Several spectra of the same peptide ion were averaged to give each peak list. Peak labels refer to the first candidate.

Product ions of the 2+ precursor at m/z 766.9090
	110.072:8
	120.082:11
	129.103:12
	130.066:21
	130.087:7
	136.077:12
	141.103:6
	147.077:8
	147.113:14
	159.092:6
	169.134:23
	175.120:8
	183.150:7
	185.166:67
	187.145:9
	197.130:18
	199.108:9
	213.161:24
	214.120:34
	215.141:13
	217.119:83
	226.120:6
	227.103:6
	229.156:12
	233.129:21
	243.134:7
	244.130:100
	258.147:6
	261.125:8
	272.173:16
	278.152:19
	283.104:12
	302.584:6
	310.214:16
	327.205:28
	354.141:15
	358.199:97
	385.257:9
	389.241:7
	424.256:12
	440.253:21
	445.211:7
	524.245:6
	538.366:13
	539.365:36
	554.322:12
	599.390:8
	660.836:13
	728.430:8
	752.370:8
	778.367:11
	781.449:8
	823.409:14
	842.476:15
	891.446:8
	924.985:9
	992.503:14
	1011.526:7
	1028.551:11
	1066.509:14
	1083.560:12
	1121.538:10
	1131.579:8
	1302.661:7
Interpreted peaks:
ion	m/z
a2	185.166
b2	213.161
y2	272.173
b3	310.214
y7	842.476
y10(2+)	660.836
immonium Y	136.077
y8	1028.551
y3	385.257
y5	599.390
y6	728.430
y1	175.120
y10-H2O	1302.661
y8-NH3	1011.526
immonium W	159.092
Putative peptide: VIPY[+31.9898]WNETILPR
Confidence: firm, 99%
Modified residues: dioxidation on Y4; Molecular formula: C72H109N17O20; Calculated mass: 1531.8035 Da; Backbone bonds with an ion: 9 of 11; Source protein: 2,3-bisphosphoglycerate-dependent phosphoglycerate mutase (gpmA, P62707); Position in protein: 161-172

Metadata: The sample originates from Escherichia coli. The technique used to fragment the peptides was HCD.